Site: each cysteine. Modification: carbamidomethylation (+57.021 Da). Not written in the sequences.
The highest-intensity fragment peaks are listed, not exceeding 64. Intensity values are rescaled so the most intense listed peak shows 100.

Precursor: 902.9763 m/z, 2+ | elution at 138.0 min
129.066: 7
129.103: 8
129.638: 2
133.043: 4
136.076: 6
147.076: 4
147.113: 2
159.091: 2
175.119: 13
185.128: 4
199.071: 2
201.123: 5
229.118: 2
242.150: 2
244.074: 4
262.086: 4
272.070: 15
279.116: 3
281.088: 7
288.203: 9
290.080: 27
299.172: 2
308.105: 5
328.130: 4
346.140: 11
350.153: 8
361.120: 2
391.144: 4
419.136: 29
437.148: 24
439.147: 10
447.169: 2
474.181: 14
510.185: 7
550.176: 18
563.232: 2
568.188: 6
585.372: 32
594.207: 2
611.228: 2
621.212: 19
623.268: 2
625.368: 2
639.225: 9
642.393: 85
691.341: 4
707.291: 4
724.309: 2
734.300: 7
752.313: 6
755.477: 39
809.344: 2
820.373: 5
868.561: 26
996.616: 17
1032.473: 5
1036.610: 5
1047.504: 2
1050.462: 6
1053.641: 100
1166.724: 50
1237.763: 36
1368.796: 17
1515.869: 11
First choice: ECFMALGQLLGPSILR - 99%
Modifications: only the fixed ones | Error: +0.3 ppm | Bonds covered: 12 of 15 | Protein match: Uncharacterized protein (NEMVEDRAFT_v1g222046, A7T431) | Position in protein: 563-578 | Order not fixed by the main ion series: E1-C2, P12-I14
Annotated peaks: 175.12 (y1), 288.20 (y2), 585.37 (y5), 642.39 (y6), 755.48 (y7), 868.56 (y8), 996.62 (y9), 1053.64 (y10), 1166.72 (y11), 1237.76 (y12), 1368.80 (y13), 1515.87 (y14), 290.08 (b2), 437.15 (b3), 568.19 (b4), 639.23 (b5), 752.31 (b6), 625.37 (y6-NH3), 1036.61 (y10-NH3), 272.07 (b2-H2O), 419.14 (b3-H2O), 550.18 (b4-H2O), 621.21 (b5-H2O), 734.30 (b6-H2O), 1032.47 (b9-H2O), 262.09 (a2), 611.23 (a5), 185.13 (AL internal), 201.12 (SI internal), 242.15 (QL internal), 279.12 (FM internal), 299.17 (LGQ internal), 308.11 (CF internal), 350.15 (FMA internal), 439.15 (CFM internal), 510.19 (CFMA internal), 133.04 (C(cam) immonium)

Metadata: Material from Nematostella vectensis was analysed. Peptides were generated by digestion with trypsin. Acquisition: HCD on Q Exactive.